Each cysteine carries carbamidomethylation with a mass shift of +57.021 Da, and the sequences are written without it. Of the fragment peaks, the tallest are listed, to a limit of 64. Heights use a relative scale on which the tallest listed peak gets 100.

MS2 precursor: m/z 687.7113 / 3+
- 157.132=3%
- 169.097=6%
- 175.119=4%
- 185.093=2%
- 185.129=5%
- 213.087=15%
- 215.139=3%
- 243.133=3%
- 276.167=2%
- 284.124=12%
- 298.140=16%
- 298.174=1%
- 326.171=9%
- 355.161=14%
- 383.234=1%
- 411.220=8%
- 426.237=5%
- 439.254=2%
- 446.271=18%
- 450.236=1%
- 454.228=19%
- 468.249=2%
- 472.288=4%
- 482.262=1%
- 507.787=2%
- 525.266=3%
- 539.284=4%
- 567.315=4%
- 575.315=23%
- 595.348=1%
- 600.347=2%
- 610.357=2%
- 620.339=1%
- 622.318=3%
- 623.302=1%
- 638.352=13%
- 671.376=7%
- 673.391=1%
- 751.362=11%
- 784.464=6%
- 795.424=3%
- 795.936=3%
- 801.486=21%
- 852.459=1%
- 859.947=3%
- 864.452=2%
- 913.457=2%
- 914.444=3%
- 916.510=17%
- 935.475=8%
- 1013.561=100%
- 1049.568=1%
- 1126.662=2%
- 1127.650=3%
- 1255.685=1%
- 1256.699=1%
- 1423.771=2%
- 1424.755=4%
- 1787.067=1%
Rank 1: LAPADAVPAELPDLLEGITR (prob. 99%)
Molecular formula: C92H153N23O30 | Error: -1.6 ppm | Matched intensity: 82% | Cleavages seen: 13 of 19 | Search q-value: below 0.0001 | Protein: Autophagy-related protein 11 (SMACR_04225, A0A8S8ZU56) | Taxon: Sordaria macrospora | Neutral mass: 2060.112 Da | Residues whose order the peaks leave open: L1-A2, P3-D5, P8-A9, G17-I18
Assignments:
- 157.132=3% [a(2)]
- 169.097=6% [int. AP]
- 175.119=4% [y(1)]
- 185.093=2% [int. PD-CO]
- 185.129=5% [b(2)]
- 213.087=15% [int. PD]
- 215.139=3% [int. IT]
- 243.133=3% [int. EL]
- 276.167=2% [y(2)]
- 284.124=12% [int. PAD]
- 298.140=16% [int. PAE]
- 298.174=1% [?]
- 326.171=9% [int. LPD]
- 355.161=14% [int. APAD]
- 383.234=1% [?]
- 411.220=8% [?]
- 426.237=5% [?]
- 439.254=2% [int. LPDL]
- 446.271=18% [y(4)]
- 450.236=1% [b(5)-H2O]
- 454.228=19% [int. PADAV]
- 468.249=2% [b(5)]
- 472.288=4% [?]
- 482.262=1% [?]
- 507.787=2% [?]
- 525.266=3% [?]
- 539.284=4% [b(6)]
- 567.315=4% [?]
- 575.315=23% [y(5)]
- 595.348=1% [?]
- 600.347=2% [?]
- 610.357=2% [a(7)]
- 620.339=1% [b(7)-H2O]
- 622.318=3% [?]
- 623.302=1% [int. PAELPD]
- 638.352=13% [b(7)]
- 671.376=7% [y(6)-NH3]
- 673.391=1% [?]
- 751.362=11% [?]
- 784.464=6% [y(7)-NH3]
- 795.424=3% [?]
- 795.936=3% [?]
- 801.486=21% [y(7)]
- 852.459=1% [?]
- 859.947=3% [?]
- 864.452=2% [?]
- 913.457=2% [?]
- 914.444=3% [?]
- 916.510=17% [y(8)]
- 935.475=8% [b(10)]
- 1013.561=100% [y(9)]
- 1049.568=1% [?]
- 1126.662=2% [y(10)]
- 1127.650=3% [?]
- 1255.685=1% [y(11)]
- 1256.699=1% [y(11) isotope]
- 1423.771=2% [y(13)]
- 1424.755=4% [?]
- 1787.067=1% [?]

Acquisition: The sample derives from Sordaria macrospora. Conditions of this sample: strain: R19027 (wild type); genotype: wild type; genome: PRJNA391581; material: mycelium; time: 7 days; medium: BMM liquid medium; method: trypsin digestion, pH 8. Proteolysis was carried out with trypsin.